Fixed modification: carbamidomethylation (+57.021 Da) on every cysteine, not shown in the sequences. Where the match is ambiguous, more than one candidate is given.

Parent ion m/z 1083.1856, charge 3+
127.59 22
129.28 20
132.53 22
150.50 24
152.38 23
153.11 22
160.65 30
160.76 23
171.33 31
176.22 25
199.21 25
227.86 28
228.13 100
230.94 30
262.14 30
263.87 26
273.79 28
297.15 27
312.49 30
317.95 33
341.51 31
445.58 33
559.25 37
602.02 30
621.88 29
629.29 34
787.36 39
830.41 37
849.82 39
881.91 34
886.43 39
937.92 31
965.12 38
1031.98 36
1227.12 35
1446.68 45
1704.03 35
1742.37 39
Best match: VQQPEFAAAKDGYTFVSHQQEVGTGYFDK - good, 90%
Formula: C147H211N37O47; Backbone bonds with an ion: 7 of 28; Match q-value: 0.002; Measured neutral mass: 3246.535 Da; Order taken from the database: V1-Q2, P4-D11, G12-E21, G23-T24, G25-F27, D28-K29
Ions assigned: 262.14 = y2; 629.29 = y5; 787.36 = y7; 886.43 = y8; 1031.98 = y18 2+; 1446.68 = y26 2+; 228.13 = b2

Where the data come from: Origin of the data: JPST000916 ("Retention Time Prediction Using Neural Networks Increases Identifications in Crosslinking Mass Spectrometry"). In terms of species, the sample is from Escherichia coli. Sample conditions: material: Fanconi anaemia monoubiquitin ligase complex; extract: SCX fractionation; fraction: SCX 16. The proteins had been digested by trypsin. Data acquired on Q Exactive.